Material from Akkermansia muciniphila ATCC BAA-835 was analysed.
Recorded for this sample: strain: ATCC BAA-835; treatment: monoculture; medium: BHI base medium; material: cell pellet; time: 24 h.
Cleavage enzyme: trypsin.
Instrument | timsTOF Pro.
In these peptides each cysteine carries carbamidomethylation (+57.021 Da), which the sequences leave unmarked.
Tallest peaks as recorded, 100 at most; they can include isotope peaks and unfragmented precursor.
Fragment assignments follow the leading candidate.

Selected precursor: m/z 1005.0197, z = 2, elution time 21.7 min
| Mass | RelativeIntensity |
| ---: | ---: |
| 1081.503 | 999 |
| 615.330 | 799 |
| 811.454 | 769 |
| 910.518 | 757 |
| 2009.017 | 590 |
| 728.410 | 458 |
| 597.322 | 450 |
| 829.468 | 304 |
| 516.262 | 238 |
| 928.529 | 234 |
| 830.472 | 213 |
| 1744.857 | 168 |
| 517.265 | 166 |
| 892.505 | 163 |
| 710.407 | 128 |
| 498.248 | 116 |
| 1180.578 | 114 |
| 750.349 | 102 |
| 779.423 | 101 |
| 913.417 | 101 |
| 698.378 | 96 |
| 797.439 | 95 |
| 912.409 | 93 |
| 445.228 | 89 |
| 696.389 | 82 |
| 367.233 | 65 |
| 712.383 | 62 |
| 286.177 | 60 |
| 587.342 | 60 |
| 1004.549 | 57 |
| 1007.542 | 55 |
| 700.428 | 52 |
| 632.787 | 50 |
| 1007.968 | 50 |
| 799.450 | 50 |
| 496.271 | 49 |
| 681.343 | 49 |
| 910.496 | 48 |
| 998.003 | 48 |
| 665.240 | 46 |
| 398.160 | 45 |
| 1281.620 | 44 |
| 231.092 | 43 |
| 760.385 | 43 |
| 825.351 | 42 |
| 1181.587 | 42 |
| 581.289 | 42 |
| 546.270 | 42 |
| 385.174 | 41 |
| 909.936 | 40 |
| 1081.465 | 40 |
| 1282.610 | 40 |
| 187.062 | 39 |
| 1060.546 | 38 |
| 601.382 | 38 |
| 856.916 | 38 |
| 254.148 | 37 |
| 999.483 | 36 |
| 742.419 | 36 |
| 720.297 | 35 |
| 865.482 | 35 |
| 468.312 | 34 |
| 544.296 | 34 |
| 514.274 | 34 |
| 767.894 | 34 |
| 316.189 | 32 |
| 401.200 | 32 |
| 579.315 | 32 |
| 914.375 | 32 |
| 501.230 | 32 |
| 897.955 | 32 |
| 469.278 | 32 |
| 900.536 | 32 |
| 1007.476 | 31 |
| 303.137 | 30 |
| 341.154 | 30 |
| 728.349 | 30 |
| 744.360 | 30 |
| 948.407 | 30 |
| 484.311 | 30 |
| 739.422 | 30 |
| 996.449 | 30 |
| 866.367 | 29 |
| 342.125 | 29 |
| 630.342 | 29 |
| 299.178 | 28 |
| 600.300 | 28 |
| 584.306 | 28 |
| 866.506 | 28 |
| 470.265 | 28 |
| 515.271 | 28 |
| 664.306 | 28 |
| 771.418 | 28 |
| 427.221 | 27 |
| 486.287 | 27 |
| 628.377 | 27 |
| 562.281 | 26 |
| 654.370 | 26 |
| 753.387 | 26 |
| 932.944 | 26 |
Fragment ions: 750.349 (y(6)); 913.417 (y(7)); 1081.503 (y(9)); 1180.578 (y(10)); 1281.620 (y(11)); 897.955 (y(16)^2+); 316.189 (b(3)); 445.228 (b(4)); 516.262 (b(5)); 615.330 (b(6)); 728.410 (b(7)); 829.468 (b(8)); 928.529 (b(9)); 427.221 (b(4)-18); 498.248 (b(5)-18); 597.322 (b(6)-18); 710.407 (b(7)-18); 811.454 (b(8)-18); 910.518 (b(9)-18); 587.342 (a(6)); 900.536 (a(9)); 2009.017 (precursor); 401.200 (internal TEAV); 517.265 (b(5) isotope); 830.472 (b(8) isotope); 1181.587 (y(10) isotope)
Assignment: TITEAVITVPAYFNDAQR
Confidence in the match: 0.99
Mods: none
Formula: C90H141N23O29
Calculated mass: 2008.0266 Da
Error: -0.9 ppm
Intensity explained: 68%
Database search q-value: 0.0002
Protein's organism: Akkermansia muciniphila
Observed mass: 2008.025 Da
Termini: one end was not made by the enzyme